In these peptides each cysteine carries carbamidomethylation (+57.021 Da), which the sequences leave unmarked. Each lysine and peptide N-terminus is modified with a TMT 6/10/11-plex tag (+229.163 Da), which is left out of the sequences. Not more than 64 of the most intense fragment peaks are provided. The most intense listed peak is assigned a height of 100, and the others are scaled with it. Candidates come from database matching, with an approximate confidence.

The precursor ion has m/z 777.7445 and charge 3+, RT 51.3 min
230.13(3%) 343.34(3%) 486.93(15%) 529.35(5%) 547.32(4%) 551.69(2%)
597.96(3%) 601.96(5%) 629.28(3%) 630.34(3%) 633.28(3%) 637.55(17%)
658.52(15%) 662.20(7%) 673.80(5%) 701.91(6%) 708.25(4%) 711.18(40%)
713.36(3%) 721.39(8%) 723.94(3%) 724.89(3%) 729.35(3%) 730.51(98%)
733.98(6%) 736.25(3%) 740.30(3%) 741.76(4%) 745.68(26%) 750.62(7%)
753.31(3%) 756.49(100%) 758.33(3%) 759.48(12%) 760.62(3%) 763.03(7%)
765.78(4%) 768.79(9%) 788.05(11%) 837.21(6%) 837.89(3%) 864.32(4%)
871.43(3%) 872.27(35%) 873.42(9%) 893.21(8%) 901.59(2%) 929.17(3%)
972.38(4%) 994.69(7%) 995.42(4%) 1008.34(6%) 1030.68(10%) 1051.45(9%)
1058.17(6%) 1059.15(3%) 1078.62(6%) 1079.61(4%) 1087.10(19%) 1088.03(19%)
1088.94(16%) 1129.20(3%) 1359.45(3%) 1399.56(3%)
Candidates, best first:
  LGEEVN(deam)GEATESQQKPR: almost certain, 98%
Molecular formula: C92[13C]8H165N25[15N]2O36
Precursor mass error: -0.1 ppm
Explained intensity: 37%
Bond coverage: 10 of 16
Protein match: Exonuclease 3'-5' domain-containing protein 2 (EXD2, Q9NVH0)
Location: 300-316
Order not fixed by the main ion series: G2-E3, V5-N6, A9-E11, P16-R17
Explained peaks:
mz,ion
629.28,y3
486.93,y6^2
637.55,y9^2
701.91,y10^2
730.51,y11^2
343.34,b1
529.35,b3
658.52,b4
872.27,b6
723.94,b12^2
1030.68,b15^2
893.21,y14-18^2
788.05,y12^2 or b13^2
873.42,b6 13C

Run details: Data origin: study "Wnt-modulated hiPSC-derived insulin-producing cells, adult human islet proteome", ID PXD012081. Species sampled: Homo sapiens. Sample details: run type: fraction series; material: hiPSC-derived pancreatic endocrine cells and adult pancreatic islets (mixed in TMT pool); extract: basic pH reversed-phase peptide fraction. Proteolysis: trypsin. MS/MS on Orbitrap Fusion, fragmentation by CID. Fragment masses are of low resolution, good to about 0.5 m/z.